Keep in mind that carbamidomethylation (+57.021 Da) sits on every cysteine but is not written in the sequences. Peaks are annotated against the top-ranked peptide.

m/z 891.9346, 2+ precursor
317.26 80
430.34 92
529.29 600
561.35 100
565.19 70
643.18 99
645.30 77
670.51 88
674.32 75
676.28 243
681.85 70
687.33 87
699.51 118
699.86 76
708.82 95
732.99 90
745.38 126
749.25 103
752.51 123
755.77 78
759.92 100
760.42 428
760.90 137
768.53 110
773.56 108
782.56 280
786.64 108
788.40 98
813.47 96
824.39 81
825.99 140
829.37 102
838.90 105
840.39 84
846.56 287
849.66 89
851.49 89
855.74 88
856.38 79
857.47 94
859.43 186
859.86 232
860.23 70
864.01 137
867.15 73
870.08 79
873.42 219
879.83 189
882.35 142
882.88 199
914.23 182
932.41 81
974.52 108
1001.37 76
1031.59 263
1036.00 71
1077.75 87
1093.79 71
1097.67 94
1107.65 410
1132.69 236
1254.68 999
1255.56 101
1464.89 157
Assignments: 317.26 [y(3)], 430.34 [y(4)], 561.35 [y(5)], 674.32 [y(6)], 745.38 [y(7)], 846.56 [y(8)], 974.52 [y(10)], 1031.59 [y(11)], 1132.69 [y(12)], 752.51 [b(7)], 882.88 [prec-H2O++]
Best hit: VDASDYTGGATALMLAAR - 0.90
Molecular formula: C75H123N21O27S | Theoretical neutral mass: 1781.8618 Da | Precursor error: -4.0 ppm | Matched intensity: 17% | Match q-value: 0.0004 | Source protein: Uncharacterized protein (AB1Y20_011381, A0AB34INS0) | Position in protein: 114-131 | Measured neutral mass: 1781.855 Da

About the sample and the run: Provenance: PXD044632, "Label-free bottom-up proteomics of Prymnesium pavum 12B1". Sampled organism(s): Prymnesium parvum. Recorded for this sample: strain: 12B1; material: lyophilized cell pellet; extract: tryptic peptides (urea/SDS lysate). Peptides were generated by digestion with trypsin. Setup: Orbitrap Fusion, CID. Fragments were measured at unit resolution, so match them within 0.5 m/z.